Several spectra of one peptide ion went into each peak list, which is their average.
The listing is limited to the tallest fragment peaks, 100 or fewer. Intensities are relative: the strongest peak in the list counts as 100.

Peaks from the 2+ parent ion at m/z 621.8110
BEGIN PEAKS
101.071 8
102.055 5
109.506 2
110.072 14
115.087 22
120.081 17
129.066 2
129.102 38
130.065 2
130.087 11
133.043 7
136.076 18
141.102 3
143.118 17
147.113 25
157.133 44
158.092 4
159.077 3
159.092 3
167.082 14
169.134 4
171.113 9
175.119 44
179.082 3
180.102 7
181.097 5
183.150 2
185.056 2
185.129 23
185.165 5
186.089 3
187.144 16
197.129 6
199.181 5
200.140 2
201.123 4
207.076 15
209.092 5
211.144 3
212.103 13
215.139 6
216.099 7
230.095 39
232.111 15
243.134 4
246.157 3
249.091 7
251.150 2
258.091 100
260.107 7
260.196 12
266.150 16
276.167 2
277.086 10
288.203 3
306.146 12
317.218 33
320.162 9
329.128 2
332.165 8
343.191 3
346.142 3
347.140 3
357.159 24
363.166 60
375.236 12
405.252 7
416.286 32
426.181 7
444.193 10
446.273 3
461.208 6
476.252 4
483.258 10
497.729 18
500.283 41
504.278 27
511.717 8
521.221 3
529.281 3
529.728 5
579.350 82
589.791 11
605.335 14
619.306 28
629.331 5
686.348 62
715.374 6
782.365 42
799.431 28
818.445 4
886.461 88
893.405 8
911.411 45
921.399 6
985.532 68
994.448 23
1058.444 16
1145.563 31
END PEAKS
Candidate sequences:
* PC[+57.0215]VSLGEPVER	99%
Monoisotopic mass: 1241.6074 Da
Backbone bonds with an ion: 8 of 10
From protein: DNA-directed RNA polymerase subunit beta (rpoB, P0A8V2)
Protein positions: 769-779
Identified fragments:
ion	m/z
b2+	258.091
y8+	886.461
y9+	985.532
y6+	686.348
y1+	175.119
y4+	500.283
a2+	230.095
y10+	1145.563
y7+	799.431
b3+	357.159
y4-NH3+	483.258
b4+	444.193
b4-H2O+	426.181
imm. C(cam)	133.043
y5+	629.331
imm. E	102.055
y1-NH3+	158.092
int. C[+57.0215]VS	347.140
int. C[+57.0215]VS-H2O	329.128

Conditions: Material from Escherichia coli was analysed. The fragments were produced by HCD.